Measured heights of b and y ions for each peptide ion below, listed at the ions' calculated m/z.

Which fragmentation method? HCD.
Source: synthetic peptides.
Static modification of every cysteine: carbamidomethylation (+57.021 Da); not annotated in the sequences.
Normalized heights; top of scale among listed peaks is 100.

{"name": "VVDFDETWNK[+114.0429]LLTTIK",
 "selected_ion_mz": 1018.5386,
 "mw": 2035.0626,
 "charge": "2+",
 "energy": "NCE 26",
 "mass_to_charge": [147.11, 199.14, 260.20, 314.17, 361.24, 462.29, 575.38, 576.27, 688.46, 705.31, 788.42, 806.36, 861.96, 919.47, 930.60, 1044.64, 1230.72, 1331.77, 1460.81, 1574.78, 1575.84],
 "abundance": [17, 21, 21, 46, 46, 57, 36, 34, 29, 20, 14, 26, 37, 100, 13, 62, 52, 47, 20, 15, 38],
 "assignment": ["y_1", "b_2", "y_2", "b_3", "y_3", "y_4", "y_5", "b_5", "y_6", "b_6", "y_12++", "b_7", "y_13++", "y_14++", "y_7", "y_8", "y_9", "y_10", "y_11", "b_12", "y_12"]}

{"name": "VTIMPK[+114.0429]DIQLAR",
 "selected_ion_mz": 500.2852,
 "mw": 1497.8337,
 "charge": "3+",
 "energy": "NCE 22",
 "mass_to_charge": [175.12, 201.12, 246.16, 300.70, 314.21, 359.24, 445.25, 479.28, 487.30, 527.80, 593.32, 600.38, 649.87, 700.39, 715.41, 1054.60],
 "abundance": [1, 20, 1, 1, 4, 4, 4, 1, 9, 100, 43, 2, 39, 16, 2, 6],
 "assignment": ["y_1", "b_2", "y_2", "y_5++", "b_3", "y_3", "b_4", "y_7++", "y_4", "y_8++", "y_9++", "y_5", "y_10++", "y_11++", "y_6", "y_8"]}

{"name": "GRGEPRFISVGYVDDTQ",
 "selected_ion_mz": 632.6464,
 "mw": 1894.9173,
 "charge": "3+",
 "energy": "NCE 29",
 "mass_to_charge": [147.08, 214.13, 248.12, 249.13, 363.15, 400.19, 457.25, 478.18, 500.77, 550.30, 577.25, 578.81, 660.35, 709.88, 767.39, 824.91, 875.43],
 "abundance": [51, 1, 19, 1, 1, 10, 3, 1, 3, 7, 1, 17, 53, 38, 36, 100, 37],
 "assignment": ["y_1", "b_2", "y_2", "b_5++", "y_3", "b_4", "b_8++", "y_4", "b_9++", "b_10++", "y_5", "b_11++", "b_12++", "b_13++", "b_14++", "b_15++", "b_16++"]}

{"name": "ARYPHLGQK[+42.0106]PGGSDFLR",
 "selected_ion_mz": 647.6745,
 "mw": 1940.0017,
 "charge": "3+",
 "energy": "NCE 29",
 "mass_to_charge": [175.12, 228.15, 313.16, 369.71, 391.21, 398.22, 424.72, 435.27, 462.25, 509.77, 547.30, 624.34, 625.32, 637.33, 658.85, 694.35, 738.40, 751.37, 753.88, 795.43, 848.43, 923.48, 1018.53, 1093.59, 1203.61],
 "abundance": [6, 1, 14, 5, 4, 5, 27, 10, 14, 9, 56, 1, 21, 1, 2, 5, 6, 16, 4, 3, 100, 10, 6, 11, 8],
 "assignment": ["y_1", "b_2", "b_5++", "b_6++", "b_3", "b_7++", "y_8++", "y_3", "b_8++", "y_9++", "b_9++", "b_11++", "b_5", "y_5", "y_12++", "y_6", "b_6", "y_7", "b_14++", "b_7", "y_8", "b_8", "y_9", "b_9", "y_11"]}

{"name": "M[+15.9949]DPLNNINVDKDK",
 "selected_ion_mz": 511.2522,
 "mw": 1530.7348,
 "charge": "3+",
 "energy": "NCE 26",
 "mass_to_charge": [147.11, 262.14, 263.07, 302.67, 359.69, 390.23, 416.23, 473.21, 505.26, 530.28, 586.82, 587.25, 604.33, 635.34, 692.86, 701.29, 718.37, 814.38, 831.46, 928.42, 945.50, 1059.54],
 "abundance": [5, 4, 25, 2, 4, 5, 4, 3, 11, 10, 8, 4, 10, 100, 10, 22, 44, 2, 3, 2, 2, 4],
 "assignment": ["y_1", "y_2", "b_2", "y_5++", "y_6++", "y_3", "y_7++", "b_4", "y_4", "y_9++", "y_10++", "b_5", "y_5", "y_11++", "y_12++", "b_6", "y_6", "b_7", "y_7", "b_8", "y_8", "y_9"]}

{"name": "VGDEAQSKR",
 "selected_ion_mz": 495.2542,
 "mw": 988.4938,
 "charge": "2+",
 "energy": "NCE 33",
 "mass_to_charge": [157.10, 175.12, 272.12, 295.17, 303.21, 359.70, 390.25, 401.17, 417.21, 445.72, 518.30, 589.34, 718.38, 815.39, 833.41, 890.43],
 "abundance": [15, 34, 20, 5, 4, 16, 22, 6, 34, 100, 29, 49, 24, 3, 35, 70],
 "assignment": ["b_2", "y_1", "b_3", "y_5++", "y_2", "y_6++", "y_3", "b_4", "y_7++", "y_8++", "y_4", "y_5", "y_6", "b_8", "y_7", "y_8"]}

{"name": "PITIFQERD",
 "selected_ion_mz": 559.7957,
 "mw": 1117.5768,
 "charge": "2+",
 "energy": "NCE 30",
 "mass_to_charge": [211.14, 290.15, 312.19, 419.19, 425.28, 493.28, 547.25, 694.32, 807.40, 908.45, 1021.53],
 "abundance": [36, 3, 24, 4, 3, 2, 9, 36, 20, 100, 14],
 "assignment": ["b_2", "y_2", "b_3", "y_3", "b_4", "b_8++", "y_4", "y_5", "y_6", "y_7", "y_8"]}

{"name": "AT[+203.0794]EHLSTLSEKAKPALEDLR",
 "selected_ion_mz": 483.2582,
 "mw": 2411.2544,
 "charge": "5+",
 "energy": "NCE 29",
 "mass_to_charge": [175.12, 288.20, 403.23, 407.23, 506.79, 532.27, 553.31, 570.84, 591.00, 635.36, 636.69, 645.36, 678.88, 679.70, 716.39, 735.42, 785.94, 813.45, 829.46, 886.00],
 "abundance": [7, 43, 6, 6, 4, 20, 100, 7, 6, 4, 36, 15, 21, 19, 6, 4, 4, 43, 25, 22],
 "assignment": ["y_1", "y_2", "y_3", "y_7++", "y_9++", "y_4", "y_15+++", "y_10++", "y_16+++", "y_11++", "y_17+++", "y_5", "y_12++", "y_18+++", "y_6", "y_13++", "y_14++", "y_7", "y_15++", "y_16++"]}

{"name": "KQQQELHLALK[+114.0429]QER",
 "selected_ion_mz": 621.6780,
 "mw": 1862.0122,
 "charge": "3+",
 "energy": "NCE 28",
 "mass_to_charge": [175.12, 385.22, 432.22, 446.74, 486.29, 503.28, 538.80, 554.81, 595.34, 611.36, 642.32, 674.36, 716.41, 739.91, 755.40, 787.44, 803.94, 858.48, 867.97, 892.46, 971.56, 1108.62],
 "abundance": [23, 10, 11, 99, 17, 41, 33, 24, 14, 30, 15, 37, 8, 15, 43, 55, 38, 100, 64, 14, 59, 17],
 "assignment": ["y_1", "b_3", "y_3", "b_7++", "y_7++", "b_8++", "b_9++", "y_8++", "b_10++", "y_9++", "b_5", "y_4", "b_11++", "y_11++", "b_6", "y_5", "y_12++", "y_6", "y_13++", "b_7", "y_7", "y_8"]}

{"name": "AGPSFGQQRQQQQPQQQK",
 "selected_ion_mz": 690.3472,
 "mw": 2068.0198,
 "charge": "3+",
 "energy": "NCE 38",
 "mass_to_charge": [129.07, 147.11, 202.12, 226.12, 275.17, 313.15, 314.67, 403.23, 517.24, 529.26, 531.29, 593.29, 628.34, 657.32, 712.87, 721.35, 756.40, 769.88, 776.90, 805.41, 878.95, 884.46, 922.46, 929.46, 970.99, 1012.52, 1057.52, 1140.58, 1185.58, 1313.63, 1441.69],
 "abundance": [13, 12, 5, 40, 14, 5, 4, 15, 3, 4, 5, 16, 100, 10, 7, 4, 5, 2, 7, 45, 31, 5, 34, 3, 2, 3, 3, 1, 4, 7, 3],
 "assignment": ["b_2", "y_1", "y_3++", "b_3", "y_2", "b_4", "y_5++", "y_3", "b_6", "b_10++", "y_4", "b_11++", "y_5", "b_12++", "y_11++", "b_13++", "y_6", "b_14++", "y_12++", "y_13++", "y_14++", "y_7", "y_15++", "b_9", "y_16++", "y_8", "b_10", "y_9", "b_11", "b_12", "b_13"]}

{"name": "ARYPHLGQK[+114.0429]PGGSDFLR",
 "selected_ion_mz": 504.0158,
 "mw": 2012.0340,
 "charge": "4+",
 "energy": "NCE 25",
 "mass_to_charge": [175.12, 288.20, 313.16, 319.17, 364.19, 369.71, 389.21, 391.21, 398.22, 421.56, 424.72, 435.27, 440.57, 459.58, 462.25, 463.58, 488.26, 488.59, 526.93, 545.79, 550.30, 575.95, 583.31, 609.81, 625.32, 637.33, 638.33, 660.35, 688.86, 694.35, 694.87, 738.40, 751.37, 789.89, 848.43, 863.43, 923.48],
 "abundance": [10, 8, 63, 2, 3, 26, 49, 4, 10, 37, 65, 33, 55, 36, 31, 7, 7, 25, 16, 12, 41, 3, 65, 6, 42, 47, 44, 10, 8, 58, 30, 6, 55, 3, 100, 5, 3],
 "assignment": ["y_1", "y_2", "b_5++", "y_5++", "y_9+++", "b_6++", "b_9+++", "b_3", "b_7++", "b_10+++", "y_8++", "y_3", "b_11+++", "b_12+++", "b_8++", "y_12+++", "b_4", "b_13+++", "b_14+++", "y_9++", "y_4", "b_15+++", "b_9++", "y_10++", "b_5", "y_5", "y_11++", "b_11++", "b_12++", "y_6", "y_12++", "b_6", "y_7", "b_14++", "y_8", "b_15++", "b_8"]}